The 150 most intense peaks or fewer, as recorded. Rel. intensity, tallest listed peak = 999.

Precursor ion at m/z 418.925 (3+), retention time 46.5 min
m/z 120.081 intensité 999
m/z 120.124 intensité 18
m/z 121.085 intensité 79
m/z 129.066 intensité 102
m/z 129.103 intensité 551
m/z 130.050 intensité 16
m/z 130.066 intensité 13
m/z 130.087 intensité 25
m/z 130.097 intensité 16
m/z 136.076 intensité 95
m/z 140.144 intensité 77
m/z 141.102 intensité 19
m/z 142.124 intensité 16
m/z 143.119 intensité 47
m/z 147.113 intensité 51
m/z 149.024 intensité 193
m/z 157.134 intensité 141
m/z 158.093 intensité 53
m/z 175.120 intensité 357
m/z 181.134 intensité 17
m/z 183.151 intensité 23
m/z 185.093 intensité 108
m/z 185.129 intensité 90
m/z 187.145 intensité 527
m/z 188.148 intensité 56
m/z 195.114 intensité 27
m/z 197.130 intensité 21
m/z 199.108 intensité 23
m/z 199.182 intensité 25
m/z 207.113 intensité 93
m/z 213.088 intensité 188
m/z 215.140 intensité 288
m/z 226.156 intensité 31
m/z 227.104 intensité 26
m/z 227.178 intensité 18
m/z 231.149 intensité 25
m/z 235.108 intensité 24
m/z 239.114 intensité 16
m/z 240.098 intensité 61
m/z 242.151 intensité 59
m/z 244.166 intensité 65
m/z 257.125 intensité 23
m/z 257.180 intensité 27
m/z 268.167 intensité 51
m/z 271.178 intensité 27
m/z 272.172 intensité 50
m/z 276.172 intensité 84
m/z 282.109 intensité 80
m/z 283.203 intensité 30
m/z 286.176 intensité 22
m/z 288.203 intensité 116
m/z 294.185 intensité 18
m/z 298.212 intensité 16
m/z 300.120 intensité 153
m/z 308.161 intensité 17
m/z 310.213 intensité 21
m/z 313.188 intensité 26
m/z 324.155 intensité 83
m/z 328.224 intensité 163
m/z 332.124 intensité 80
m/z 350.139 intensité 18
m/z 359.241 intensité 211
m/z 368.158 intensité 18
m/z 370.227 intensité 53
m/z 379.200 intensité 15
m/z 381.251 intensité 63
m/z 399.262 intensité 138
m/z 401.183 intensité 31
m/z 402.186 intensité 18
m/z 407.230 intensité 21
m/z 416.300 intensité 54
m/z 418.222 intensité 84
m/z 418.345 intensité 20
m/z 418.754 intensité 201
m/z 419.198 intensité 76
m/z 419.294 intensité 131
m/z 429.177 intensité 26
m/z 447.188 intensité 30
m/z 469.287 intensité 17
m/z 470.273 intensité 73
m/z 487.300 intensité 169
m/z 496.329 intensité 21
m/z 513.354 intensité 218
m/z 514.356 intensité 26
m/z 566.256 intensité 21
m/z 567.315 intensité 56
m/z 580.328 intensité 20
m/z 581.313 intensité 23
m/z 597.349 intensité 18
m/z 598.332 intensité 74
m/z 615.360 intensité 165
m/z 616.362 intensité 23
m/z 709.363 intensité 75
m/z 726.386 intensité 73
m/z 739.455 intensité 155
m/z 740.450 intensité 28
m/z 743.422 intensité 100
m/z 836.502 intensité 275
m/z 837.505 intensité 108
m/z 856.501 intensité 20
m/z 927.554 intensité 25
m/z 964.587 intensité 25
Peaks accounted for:
| m/z | ion |
|---|---|
| 175.120 | y1 |
| 288.203 | y2 |
| 359.241 | y3 |
| 487.300 | y4 |
| 615.360 | y5 |
| 743.422 | y6 |
| 856.501 | y7 |
| 215.140 | b2 |
| 328.224 | b3 |
| 399.262 | b4 |
| 158.093 | y1-NH3 |
| 271.178 | y2-NH3 |
| 469.287 | y4-H2O |
| 470.273 | y4-NH3 |
| 598.332 | y5-NH3 |
| 726.386 | y6-NH3 |
| 197.130 | b2-H2O |
| 310.213 | b3-H2O |
| 381.251 | b4-H2O |
| 187.145 | a2 |
| 298.212 | int. LLA |
| 313.188 | int. AIQ |
| 188.148 | a2 isotope |
| 616.362 | y5 isotope |
ID: TLLAIQQQALR - 99%
Matched intensity: 32% | Protein match: Angiomotin-like protein 2 (AMOTL2, Q9Y2J4) | Location: 30-40 | Species: Homo sapiens | Order not shown by the fragments: T1-L2

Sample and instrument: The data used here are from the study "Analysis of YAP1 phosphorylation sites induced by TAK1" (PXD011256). Sample from Homo sapiens. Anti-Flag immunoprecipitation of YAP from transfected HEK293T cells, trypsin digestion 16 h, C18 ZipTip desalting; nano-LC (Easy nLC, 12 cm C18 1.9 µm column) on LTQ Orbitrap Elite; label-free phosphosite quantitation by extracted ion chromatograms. Conditions of this sample: strain: HEK293T; material: cells; genotype: Flag-YAP with HA-TAK1 kinase-dead overexpression; extract: anti-Flag immunoprecipitate (YAP). The sample was digested using trypsin. Peptides were fragmented with HCD and the spectra were recorded on LTQ Orbitrap Elite.